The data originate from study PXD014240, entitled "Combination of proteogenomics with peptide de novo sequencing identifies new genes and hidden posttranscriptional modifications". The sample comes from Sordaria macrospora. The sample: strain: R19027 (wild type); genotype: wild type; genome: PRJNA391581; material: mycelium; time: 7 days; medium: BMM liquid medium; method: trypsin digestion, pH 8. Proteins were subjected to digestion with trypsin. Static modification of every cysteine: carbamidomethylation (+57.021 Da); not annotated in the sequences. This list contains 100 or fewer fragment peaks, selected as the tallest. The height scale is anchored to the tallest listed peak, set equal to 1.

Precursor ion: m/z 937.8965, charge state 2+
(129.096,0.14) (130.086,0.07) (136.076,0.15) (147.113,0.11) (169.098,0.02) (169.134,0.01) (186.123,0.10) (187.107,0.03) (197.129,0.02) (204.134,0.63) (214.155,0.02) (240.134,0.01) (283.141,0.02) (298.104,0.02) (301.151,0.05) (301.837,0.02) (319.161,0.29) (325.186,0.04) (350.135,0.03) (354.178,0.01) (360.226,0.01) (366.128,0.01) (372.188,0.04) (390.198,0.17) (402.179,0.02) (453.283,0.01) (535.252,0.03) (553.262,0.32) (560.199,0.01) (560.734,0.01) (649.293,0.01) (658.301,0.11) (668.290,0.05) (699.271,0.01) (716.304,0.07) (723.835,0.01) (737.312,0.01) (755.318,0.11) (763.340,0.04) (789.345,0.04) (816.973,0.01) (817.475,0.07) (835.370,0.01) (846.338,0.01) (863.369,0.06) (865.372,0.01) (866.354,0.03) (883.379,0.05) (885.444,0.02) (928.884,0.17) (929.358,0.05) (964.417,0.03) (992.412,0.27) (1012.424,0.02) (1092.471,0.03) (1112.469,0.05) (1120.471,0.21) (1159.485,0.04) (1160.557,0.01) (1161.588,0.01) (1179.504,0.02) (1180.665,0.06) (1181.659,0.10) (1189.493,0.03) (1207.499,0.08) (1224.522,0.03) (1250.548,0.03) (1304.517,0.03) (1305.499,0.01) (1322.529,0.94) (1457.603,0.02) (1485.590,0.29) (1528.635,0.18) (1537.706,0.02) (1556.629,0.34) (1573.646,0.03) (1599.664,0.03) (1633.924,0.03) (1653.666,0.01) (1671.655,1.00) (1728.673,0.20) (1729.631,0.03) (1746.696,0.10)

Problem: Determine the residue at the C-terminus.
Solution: Lysine, K.

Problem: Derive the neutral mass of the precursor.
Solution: Using (m/z − 1.00728) × 2, the mass is 1873.778 Da.

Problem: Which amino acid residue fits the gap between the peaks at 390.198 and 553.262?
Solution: Spacing 163.064 -> tyrosine (Y), residue mass 163.063.

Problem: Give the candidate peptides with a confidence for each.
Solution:
  [-17.0265]-QGEFDRFEQSDYADGK (99%)

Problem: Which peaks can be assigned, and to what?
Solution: y1-NH3 (130.086), Y immonium (136.076), y1 (147.113), y2-H2O (186.123), y2-NH3 (187.107), y2 (204.134), b3 (298.104), y3-H2O (301.151), y3 (319.161), internal DYA (350.135), internal SDY (366.128), y4-H2O (372.188), y4 (390.198), y5-H2O (535.252), y5 (553.262), b5 (560.199), b9^2 (560.734), y11-H2O^2 (649.293), y11^2 (658.301), y6 (668.290), b6-NH3 (699.271), b6 (716.304), y7-H2O (737.312), y7 (755.318), y13^2 (789.345), a7 (835.370), b7-NH3 (846.338), b7 (863.369), y8-H2O (865.372), y8-NH3 (866.354), y8 (883.379), parent-H2O^2 (928.884), a8 (964.417), b8 (992.412), y9 (1012.424), a9 (1092.471), b9 (1120.471), y10 (1159.485), a10 (1179.504), b10-H2O (1189.493), b10 (1207.499), b11-H2O (1304.517), b11-NH3 (1305.499), b11 (1322.529), a12 (1457.603), b12 (1485.590), a13 (1528.635), b13 (1556.629), b14 (1671.655), b15 (1728.673)